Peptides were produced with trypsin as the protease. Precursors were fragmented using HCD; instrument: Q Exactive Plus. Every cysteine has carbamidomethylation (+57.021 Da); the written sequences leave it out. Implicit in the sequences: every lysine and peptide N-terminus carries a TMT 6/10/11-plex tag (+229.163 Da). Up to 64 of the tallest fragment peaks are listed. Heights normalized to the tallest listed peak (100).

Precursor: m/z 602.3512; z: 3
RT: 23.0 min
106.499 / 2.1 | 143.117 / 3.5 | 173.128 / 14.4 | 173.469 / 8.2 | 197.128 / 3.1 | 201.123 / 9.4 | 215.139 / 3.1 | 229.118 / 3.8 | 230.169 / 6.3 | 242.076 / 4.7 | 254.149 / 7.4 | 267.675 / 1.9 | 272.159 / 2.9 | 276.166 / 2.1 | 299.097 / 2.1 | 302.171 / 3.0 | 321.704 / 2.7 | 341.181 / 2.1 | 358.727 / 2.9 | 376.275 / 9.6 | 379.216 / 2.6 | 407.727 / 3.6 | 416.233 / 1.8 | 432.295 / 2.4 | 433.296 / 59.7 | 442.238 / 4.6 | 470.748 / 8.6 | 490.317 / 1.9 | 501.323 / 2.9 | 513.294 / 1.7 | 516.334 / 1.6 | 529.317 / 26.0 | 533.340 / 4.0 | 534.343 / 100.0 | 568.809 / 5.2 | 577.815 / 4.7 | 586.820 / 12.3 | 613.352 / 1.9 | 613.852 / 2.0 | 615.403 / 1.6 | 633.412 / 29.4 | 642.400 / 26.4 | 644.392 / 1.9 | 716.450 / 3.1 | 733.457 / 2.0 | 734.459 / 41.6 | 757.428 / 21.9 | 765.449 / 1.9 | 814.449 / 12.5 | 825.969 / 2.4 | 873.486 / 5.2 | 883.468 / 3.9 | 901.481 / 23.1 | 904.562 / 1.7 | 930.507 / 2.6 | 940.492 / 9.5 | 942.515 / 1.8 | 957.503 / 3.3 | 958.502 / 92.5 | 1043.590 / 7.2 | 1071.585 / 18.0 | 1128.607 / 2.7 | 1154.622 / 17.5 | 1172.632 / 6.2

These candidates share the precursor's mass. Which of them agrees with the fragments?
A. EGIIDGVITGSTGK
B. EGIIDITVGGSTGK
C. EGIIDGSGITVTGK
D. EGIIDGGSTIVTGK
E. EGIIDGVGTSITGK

C (EGIIDGSGITVTGK). Per candidate, the matched b and y ions number 9 for A, 8 for B, 16 for C, 12 for D and 11 for E.

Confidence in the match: 99%
Assignments: y3 534.343, b8 958.502, y2 433.296, y5 734.459, y4 633.412, b4 642.400, b3 529.317, b7 901.481, b5 757.428, b9 1071.585, b10-H2O 1154.622, int(TV-CO) 173.128, b6 814.449, y1 376.275, b8-H2O 940.492, int(TV) 201.123, int(GIT-H2O) 254.149, a9 1043.590, tag ion 230.169, b10 1172.632, a7 873.486, b7-H2O 883.468, int(ID) 229.118, int(IT-H2O) 197.128, y5-H2O 716.450, int(IT) 215.139, int(TVT) 302.171, a3 501.323, int(GIT) 272.159, y5-H2O++ 358.727, a8 930.507, y3++ 267.675, b2 416.233, y7 904.562, y3-H2O 516.334, y4-H2O 615.403